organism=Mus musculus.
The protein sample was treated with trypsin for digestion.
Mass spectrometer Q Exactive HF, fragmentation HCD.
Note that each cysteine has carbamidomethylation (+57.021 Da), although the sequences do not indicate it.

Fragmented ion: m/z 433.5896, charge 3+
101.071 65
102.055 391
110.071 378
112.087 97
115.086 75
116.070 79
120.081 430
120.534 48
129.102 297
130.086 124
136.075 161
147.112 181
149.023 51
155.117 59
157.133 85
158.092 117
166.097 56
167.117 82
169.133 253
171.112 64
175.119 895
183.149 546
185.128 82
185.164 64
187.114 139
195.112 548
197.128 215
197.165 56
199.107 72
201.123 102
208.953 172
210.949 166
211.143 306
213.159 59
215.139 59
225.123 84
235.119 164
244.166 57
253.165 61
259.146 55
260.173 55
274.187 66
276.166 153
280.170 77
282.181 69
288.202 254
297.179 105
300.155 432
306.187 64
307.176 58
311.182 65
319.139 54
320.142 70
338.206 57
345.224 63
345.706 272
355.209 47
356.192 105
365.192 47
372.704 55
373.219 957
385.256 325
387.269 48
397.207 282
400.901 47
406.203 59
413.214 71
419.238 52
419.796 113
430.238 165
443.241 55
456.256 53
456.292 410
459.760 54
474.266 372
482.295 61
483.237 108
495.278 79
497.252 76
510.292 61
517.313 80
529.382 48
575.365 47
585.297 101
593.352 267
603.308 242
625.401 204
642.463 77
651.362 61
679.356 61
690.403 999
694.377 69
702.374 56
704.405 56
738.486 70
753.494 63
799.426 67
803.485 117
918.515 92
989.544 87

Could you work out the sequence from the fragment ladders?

The precursor appears at m/z 433.5896 with charge 3+; its neutral mass is 1297.747 Da.

y series, read from the C-terminus, beginning at water plus a proton (19.018):
y1 175.119: +156.101 = R
y2 288.202: +113.083 = L/I
y3 385.256: +97.054 = P
y4 456.292: +71.036 = A
y5 593.352: +137.060 = H
y6 690.403: +97.051 = P
y7 803.485: +113.082 = L/I
y8 918.515: +115.030 = D
y9 989.544: +71.029 = A
MH+ - last y ion: 309.21 = a gap (residues unknown)

The steps fix [309.21]ADLPHAPLR, where a mass stands for residues that they leave open. Leu and Ile weigh the same, so both are written L.

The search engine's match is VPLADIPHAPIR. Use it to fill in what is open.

309.21 = VPL (calculated 309.205)
Whole peptide: calculated 1297.751 Da, measured 1297.747.

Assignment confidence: 99%
Peak labels:
110.07,Imm-H
112.09,Imm-R-NH3
158.09,y1-NH3
169.13,a2
175.12,y1
197.13,b2
282.18,internal-PLA
288.20,y2
297.18,y5++
300.16,internal-LAD
345.71,y6++
385.26,y3
397.21,internal-PLAD
419.24,internal-IPHA
456.29,y4
459.76,y8++
495.28,y9++
510.29,internal-PLADI
593.35,y5
690.40,y6
803.49,y7
918.52,y8
989.54,y9